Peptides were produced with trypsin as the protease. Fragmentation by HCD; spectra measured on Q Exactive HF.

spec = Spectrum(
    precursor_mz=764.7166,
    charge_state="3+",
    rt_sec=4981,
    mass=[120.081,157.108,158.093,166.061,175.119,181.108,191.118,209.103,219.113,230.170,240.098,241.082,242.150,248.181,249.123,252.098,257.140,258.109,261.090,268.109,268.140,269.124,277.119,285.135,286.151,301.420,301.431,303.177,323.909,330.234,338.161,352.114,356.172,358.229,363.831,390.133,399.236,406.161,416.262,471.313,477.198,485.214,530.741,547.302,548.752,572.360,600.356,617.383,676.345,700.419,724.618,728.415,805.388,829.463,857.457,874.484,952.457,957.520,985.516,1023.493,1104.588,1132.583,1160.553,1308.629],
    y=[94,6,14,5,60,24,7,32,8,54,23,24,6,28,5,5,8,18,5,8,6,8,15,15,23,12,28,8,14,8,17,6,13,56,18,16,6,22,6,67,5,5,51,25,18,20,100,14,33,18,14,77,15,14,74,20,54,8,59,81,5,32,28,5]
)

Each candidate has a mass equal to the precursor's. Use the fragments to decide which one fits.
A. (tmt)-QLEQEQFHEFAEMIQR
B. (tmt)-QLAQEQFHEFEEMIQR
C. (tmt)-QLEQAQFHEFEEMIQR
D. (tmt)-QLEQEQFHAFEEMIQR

D.

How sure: very high, 99%
What each peak is: imm. F = 120.081 | y(1)-H2O = 157.108 | y(1)-NH3 = 158.093 | y(1) = 175.119 | int. HA-CO = 181.108 | int. AF-CO = 191.118 | int. HA = 209.103 | int. AF = 219.113 | whole tag = 230.170 | int. EQ-H2O = 240.098 | int. IQ = 242.150 | int. FE-CO = 249.123 | int. FH-CO = 257.140 | int. EQ = 258.109 | int. EM = 261.090 | int. FE = 277.119 | int. FH = 285.135 | y(2)-NH3 = 286.151 | y(2) = 303.177 | a(1) = 330.234 | int. FHA = 356.172 | b(1) = 358.229 | int. EEM = 390.133 | y(3)-NH3 = 399.236 | int. FEE = 406.161 | y(3) = 416.262 | b(2) = 471.313 | int. AFEE = 477.198 | int. HAFE = 485.214 | y(4) = 547.302 | a(3) = 572.360 | b(3) = 600.356 | y(5) = 676.345 | a(4) = 700.419 | b(4) = 728.415 | y(6) = 805.388 | a(5) = 829.463 | b(5) = 857.457 | y(7) = 952.457 | a(6) = 957.520 | b(6) = 985.516 | y(8) = 1023.493 | a(7) = 1104.588 | b(7) = 1132.583 | y(9) = 1160.553